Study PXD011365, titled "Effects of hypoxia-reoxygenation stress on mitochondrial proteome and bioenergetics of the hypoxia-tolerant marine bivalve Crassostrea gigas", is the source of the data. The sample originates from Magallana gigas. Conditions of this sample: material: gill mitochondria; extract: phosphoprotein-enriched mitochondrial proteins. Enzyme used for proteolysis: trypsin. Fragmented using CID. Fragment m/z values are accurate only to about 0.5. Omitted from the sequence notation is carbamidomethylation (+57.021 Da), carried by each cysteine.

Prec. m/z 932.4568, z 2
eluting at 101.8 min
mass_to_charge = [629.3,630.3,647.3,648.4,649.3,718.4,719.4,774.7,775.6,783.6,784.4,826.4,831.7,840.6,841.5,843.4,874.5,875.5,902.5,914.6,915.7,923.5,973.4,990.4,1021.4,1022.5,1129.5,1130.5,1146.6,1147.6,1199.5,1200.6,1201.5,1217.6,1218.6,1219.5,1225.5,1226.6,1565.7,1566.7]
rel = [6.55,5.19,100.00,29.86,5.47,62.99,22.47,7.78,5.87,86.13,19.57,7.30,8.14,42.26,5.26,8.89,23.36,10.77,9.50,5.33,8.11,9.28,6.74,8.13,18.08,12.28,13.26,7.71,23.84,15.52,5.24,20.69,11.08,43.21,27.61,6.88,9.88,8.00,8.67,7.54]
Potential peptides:
1) AINPENGFFGVAPGTNMK	90%
Monoisotopic mass: 1862.8985 Da
Error: +0.3 ppm
Backbone bonds with an ion: 7 of 17
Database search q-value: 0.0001
Measured neutral mass: 1862.899 Da
Residues whose order the peaks leave open: A1-I2, P4-N6, G7-F8, G10-V11, P13-K18
Marked peaks:
  629.3 y6-H2O
  647.3 y6
  648.4 y6 M+1
  718.4 y7
  719.4 y7 M+1
  783.6 y15^2+
  826.4 b8-NH3
  840.6 y16^2+
  843.4 b8
  874.5 y9
  875.5 y9 M+1
  923.5 parent-H2O^2+
  973.4 b9-NH3
  990.4 b9
  1021.4 y10
  1022.5 y10 M+1
  1129.5 b11-NH3
  1130.5 b11-NH3 M+1
  1146.6 b11
  1147.6 b11 M+1
  1199.5 b12-H2O
  1200.6 b12-NH3
  1201.5 b12-NH3 M+1
  1217.6 b12
  1218.6 b12 M+1
  1225.5 y12
  1226.6 y12 M+1
  1565.7 y15
  1566.7 y15 M+1